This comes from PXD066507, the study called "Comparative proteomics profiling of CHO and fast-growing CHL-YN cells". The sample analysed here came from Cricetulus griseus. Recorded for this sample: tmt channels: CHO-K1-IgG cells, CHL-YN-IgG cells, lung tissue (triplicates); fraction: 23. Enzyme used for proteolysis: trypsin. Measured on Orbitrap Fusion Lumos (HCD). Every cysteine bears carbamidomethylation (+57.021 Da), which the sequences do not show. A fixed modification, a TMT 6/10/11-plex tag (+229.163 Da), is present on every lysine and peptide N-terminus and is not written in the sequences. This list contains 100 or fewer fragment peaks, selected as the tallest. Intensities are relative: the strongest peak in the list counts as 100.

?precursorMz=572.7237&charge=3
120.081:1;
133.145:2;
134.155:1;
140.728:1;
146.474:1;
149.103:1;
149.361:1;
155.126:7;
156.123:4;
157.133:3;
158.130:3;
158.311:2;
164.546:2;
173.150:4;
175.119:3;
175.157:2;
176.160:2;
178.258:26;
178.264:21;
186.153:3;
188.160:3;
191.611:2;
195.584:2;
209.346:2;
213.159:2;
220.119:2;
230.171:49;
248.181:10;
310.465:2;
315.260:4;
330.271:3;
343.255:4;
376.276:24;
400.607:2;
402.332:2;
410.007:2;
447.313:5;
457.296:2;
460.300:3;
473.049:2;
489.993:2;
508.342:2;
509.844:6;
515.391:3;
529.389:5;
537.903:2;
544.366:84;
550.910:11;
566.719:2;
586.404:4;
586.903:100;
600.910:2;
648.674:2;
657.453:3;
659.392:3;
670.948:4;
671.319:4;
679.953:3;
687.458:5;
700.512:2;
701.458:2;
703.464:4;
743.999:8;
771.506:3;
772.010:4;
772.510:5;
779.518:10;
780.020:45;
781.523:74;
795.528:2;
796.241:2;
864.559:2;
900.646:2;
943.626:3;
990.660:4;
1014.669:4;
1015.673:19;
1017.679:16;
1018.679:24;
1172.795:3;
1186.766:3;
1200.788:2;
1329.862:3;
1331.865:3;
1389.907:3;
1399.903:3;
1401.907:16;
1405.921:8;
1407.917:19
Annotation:
mz,ion
376.276,y1 +K
447.313,y2 +A
544.366,y3 +P
659.392,y4 +D
687.458,y6(2+) +KK
343.255,b1 +I
700.512,b2 +K
529.389,b3(2+) +K
1172.795,b4 +D
586.903,b4(2+)
670.948,b6(2+) +PA
315.260,a1
566.719,parent-H2O(3+)
230.171,intact tag
Proposed sequence: IKKDPAK
Conf.: 0.99
Next best: nothing close
PTMs: only the fixed ones
Backbone bonds with an ion: 6 of 6
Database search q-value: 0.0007
Precursor neutral mass: 1715.149 Da